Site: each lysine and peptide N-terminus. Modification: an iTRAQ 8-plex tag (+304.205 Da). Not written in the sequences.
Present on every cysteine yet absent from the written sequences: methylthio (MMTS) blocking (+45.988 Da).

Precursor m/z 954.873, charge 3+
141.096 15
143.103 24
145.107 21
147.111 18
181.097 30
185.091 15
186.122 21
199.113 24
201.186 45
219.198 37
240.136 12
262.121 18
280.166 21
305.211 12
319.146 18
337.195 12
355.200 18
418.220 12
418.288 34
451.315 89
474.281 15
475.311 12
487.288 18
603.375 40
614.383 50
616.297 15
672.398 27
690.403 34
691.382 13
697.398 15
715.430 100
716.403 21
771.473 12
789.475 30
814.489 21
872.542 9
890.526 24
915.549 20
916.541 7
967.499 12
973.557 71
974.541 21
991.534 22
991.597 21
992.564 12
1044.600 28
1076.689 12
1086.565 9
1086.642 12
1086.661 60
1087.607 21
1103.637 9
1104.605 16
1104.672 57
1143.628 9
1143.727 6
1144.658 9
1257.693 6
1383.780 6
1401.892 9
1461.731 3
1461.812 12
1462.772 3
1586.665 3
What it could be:
1) LGQSVTTIPTVGFNVETVTYK (secure, 99%)
Bonds covered: 14 of 20; Source protein: ADP-ribosylation factor 6 (ARF6, P62330); Organism: Homo sapiens; Order not fixed by the main ion series: L1-G2, T7-I8, P9-V11, G12-F13, N14-V15
Peak assignments:
451.32 y1
614.38 y2
715.43 y3
814.49 y4
915.55 y5
1044.60 y6
1257.69 y8
1461.81 y10
475.31 b2
603.38 b3
690.40 b4
789.48 b5
890.53 b6
1104.67 b8
672.40 b4-18
771.47 b5-18
973.56 b7-18
974.54 b7-17
1086.64 b8-18
262.12 internal-FN
355.20 internal-PTVG
305.21 whole tag

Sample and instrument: The sample analysed here came from Homo sapiens. Digestion protease: trypsin. Run on TripleTOF 5600.